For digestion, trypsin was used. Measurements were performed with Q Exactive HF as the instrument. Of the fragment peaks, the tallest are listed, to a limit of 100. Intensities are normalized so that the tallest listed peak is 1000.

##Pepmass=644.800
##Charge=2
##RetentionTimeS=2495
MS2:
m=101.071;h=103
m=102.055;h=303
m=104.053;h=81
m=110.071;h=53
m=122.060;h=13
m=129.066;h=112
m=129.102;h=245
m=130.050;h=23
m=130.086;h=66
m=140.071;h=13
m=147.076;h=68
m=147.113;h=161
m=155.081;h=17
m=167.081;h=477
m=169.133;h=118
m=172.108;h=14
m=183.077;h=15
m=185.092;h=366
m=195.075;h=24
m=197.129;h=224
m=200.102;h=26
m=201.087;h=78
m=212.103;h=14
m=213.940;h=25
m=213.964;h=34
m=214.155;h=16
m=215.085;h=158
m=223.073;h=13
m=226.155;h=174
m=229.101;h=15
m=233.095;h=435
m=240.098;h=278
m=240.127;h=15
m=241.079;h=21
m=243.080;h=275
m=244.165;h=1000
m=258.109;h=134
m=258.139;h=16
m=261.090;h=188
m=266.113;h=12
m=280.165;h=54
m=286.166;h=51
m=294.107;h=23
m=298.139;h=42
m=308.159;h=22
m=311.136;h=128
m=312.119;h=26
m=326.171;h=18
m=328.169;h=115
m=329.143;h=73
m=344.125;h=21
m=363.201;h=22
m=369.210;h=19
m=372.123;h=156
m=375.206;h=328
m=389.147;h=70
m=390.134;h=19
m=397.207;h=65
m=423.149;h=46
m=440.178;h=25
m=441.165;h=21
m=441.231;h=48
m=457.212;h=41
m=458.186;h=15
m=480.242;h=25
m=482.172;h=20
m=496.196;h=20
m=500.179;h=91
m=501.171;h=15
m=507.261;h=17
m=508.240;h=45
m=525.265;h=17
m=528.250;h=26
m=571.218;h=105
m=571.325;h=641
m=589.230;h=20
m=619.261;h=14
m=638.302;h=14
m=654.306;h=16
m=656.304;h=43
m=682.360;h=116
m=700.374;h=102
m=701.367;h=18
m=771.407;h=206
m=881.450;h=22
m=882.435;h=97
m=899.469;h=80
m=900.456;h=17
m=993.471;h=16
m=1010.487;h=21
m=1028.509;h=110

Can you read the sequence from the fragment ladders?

The 2+ precursor ion, m/z 644.800, has neutral mass 1287.585 Da.

y ions in order from the C-terminus, measured from water plus a proton (19.018):
y1 147.113: +128.095 = K
y2 244.165: +97.052 = P
y3 375.206: +131.041 = M
y5 571.325: +196.119 = a gap that may be P + V (this step gives no order)
y6 700.374: +129.049 = E
y7 771.407: +71.033 = A
y8 899.469: +128.062 = Q
y9 1028.509: +129.040 = E
Intact peptide (MH+) less the final y ion: 260.08 = a gap that may be E + M (this step gives no order)

b ions in order from the N-terminus, measured from a proton (1.007):
b2 261.090: +260.083 = a gap that may be E + M (this step gives no order)
b3 390.134: +129.044 = E
b5 589.230: +199.096 = a gap that may be A + Q (this step gives no order)

Sequence with mass gaps: [260.083]EQAE[196.119]MPK.

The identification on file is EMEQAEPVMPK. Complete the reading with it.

260.083: EM, 260.083 by calculation
196.119: PV, 196.121 by calculation
Whole peptide: calculated 1287.584 Da, measured 1287.585.

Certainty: 0.99
Interpreted peaks: 101.071: immonium Q | 102.055: a1 | 104.053: immonium M | 129.102: y1-H2O | 130.086: y1-NH3 | 147.113: y1 | 169.133: internal PV-CO | 172.108: internal QA-CO | 183.077: internal AE-H2O | 197.129: internal PV | 200.102: internal QA | 201.087: internal AE | 226.155: y2-H2O | 229.101: internal MP | 233.095: a2 | 240.098: internal EQ-H2O | 243.080: b2-H2O | 244.165: y2 | 258.109: internal EQ | 261.090: b2 | 286.166: y5++ | 298.139: internal AEP | 308.159: internal EPV-H2O | 311.136: internal EQA-H2O | 326.171: internal EPV | 328.169: internal PVM | 329.143: internal EQA | 372.123: b3-H2O | 375.206: y3 | 389.147: internal MEQ | 390.134: b3 | 397.207: internal AEPV | 441.231: y8-H2O++ | 457.212: internal EPVM | 458.186: internal EQAE | 500.179: b4-H2O | 501.171: b4-NH3 | 571.218: b5-H2O | 571.325: y5 | 589.230: b5 | 682.360: y6-H2O | 700.374: y6 | 771.407: y7 | 881.450: y8-H2O | 882.435: y8-NH3 | 899.469: y8 | 1010.487: y9-H2O | 1028.509: y9